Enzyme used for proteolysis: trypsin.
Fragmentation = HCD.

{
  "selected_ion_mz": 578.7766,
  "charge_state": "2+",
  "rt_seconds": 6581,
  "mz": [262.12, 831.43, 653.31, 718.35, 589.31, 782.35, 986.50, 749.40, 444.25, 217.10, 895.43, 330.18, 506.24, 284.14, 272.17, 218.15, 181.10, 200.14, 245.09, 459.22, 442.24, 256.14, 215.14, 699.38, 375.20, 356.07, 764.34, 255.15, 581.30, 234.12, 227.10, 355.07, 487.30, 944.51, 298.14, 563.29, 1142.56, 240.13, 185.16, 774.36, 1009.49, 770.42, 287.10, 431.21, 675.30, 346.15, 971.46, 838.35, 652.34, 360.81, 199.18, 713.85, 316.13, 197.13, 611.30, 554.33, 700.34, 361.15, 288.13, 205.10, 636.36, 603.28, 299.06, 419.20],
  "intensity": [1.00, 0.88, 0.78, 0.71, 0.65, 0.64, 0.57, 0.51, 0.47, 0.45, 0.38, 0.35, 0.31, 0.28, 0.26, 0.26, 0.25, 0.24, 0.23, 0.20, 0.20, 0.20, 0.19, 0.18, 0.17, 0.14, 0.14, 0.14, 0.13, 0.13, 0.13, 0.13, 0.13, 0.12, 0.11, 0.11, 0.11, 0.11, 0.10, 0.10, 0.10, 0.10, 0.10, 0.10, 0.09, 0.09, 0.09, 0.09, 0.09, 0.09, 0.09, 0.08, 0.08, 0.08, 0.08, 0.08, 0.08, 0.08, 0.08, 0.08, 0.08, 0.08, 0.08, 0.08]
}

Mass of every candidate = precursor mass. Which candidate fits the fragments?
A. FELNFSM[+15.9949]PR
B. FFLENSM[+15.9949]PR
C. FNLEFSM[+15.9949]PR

Choice C, FNLEFSM[+15.9949]PR. The b and y ion matches total 5 for A, 4 for B and 8 for C.

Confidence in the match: 99%
Assigned peaks:
b2 262.12
y7-CH4SO 831.43
y5 653.31
y6-CH4SO 718.35
y5-CH4SO 589.31
y6 782.35
y7 895.43
y4 506.24
y2 272.17
b2-NH3 245.09
y4-CH4SO 442.24
b3 375.20
y6-H2O 764.34
y2-NH3 255.15
a2 234.12
y3 419.20